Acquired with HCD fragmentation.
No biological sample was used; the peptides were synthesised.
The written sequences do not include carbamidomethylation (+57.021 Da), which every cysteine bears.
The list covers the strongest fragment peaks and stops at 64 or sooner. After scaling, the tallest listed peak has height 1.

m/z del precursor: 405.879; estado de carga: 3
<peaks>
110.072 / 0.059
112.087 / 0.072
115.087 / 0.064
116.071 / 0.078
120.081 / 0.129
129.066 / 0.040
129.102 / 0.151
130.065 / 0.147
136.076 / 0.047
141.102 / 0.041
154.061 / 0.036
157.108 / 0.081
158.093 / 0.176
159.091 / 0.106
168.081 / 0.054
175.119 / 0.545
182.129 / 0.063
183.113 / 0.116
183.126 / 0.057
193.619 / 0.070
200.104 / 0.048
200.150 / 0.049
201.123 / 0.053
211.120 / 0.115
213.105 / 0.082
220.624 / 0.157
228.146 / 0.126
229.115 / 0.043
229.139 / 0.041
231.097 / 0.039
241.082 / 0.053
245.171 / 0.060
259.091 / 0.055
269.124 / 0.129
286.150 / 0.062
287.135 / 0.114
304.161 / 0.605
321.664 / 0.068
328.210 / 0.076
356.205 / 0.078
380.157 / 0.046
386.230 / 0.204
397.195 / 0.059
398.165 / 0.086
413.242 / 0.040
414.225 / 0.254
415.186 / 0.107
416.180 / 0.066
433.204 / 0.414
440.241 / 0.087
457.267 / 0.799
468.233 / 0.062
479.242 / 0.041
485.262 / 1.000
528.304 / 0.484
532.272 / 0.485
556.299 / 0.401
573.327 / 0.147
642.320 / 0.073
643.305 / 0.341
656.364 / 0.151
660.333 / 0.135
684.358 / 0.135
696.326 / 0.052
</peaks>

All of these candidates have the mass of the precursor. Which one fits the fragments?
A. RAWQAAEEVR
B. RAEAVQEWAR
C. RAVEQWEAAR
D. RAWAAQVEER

D fits best.

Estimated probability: 99%
Fragment ions:
  112.087 immonium R-NH3
  157.108 y1-H2O
  158.093 y1-NH3
  159.091 immonium W
  175.119 y1
  200.104 int. AQ
  200.150 a2
  211.120 b2-NH3
  228.146 b2
  231.097 int. EE-CO
  241.082 int. EE-H2O
  259.091 int. EE
  286.150 y2-H2O
  287.135 y2-NH3
  304.161 y2
  321.664 y5-H2O++
  386.230 a3
  397.195 b3-NH3
  414.225 b3
  416.180 y3-NH3
  433.204 y3
  457.267 a4
  468.233 b4-NH3
  485.262 b4
  528.304 a5
  532.272 y4
  556.299 b5
  642.320 y5-H2O
  643.305 y5-NH3
  656.364 a6
  660.333 y5
  684.358 b6